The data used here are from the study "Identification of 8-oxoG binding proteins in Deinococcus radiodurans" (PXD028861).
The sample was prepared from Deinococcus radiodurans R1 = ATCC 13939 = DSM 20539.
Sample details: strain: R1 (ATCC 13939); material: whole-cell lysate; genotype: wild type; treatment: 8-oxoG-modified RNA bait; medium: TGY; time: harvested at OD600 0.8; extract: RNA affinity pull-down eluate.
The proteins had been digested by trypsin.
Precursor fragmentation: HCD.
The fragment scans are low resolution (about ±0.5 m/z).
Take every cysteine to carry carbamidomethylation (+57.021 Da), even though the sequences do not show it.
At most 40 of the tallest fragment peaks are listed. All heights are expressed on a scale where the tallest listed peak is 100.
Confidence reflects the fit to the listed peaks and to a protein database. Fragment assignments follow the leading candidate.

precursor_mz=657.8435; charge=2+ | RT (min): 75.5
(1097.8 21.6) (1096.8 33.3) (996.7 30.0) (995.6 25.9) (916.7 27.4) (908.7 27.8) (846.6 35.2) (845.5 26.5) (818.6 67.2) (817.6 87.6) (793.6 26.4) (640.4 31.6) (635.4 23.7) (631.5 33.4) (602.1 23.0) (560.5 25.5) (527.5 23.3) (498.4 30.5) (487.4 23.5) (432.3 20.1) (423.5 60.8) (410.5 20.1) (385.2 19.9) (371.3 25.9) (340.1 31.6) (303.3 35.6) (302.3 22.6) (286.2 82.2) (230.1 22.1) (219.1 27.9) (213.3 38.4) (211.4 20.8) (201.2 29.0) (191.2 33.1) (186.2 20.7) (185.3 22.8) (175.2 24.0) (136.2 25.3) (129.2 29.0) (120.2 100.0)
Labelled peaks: y1 +R = 175.2; y2 +Q = 303.3; y5 +AAD = 560.5; y6 +A = 631.5; y7 +W = 817.6; y8 +V = 916.7; b3 +IGD = 286.2; b5 +LV = 498.4
Candidates, best first:
1) IGDLVWAAADQR	near certain
Error: -0.3 ppm | Backbone bonds with an ion: 7 of 11 | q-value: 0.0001 | Observed mass: 1313.672 Da | Residues the ladder does not order: I1-D3, A8-D10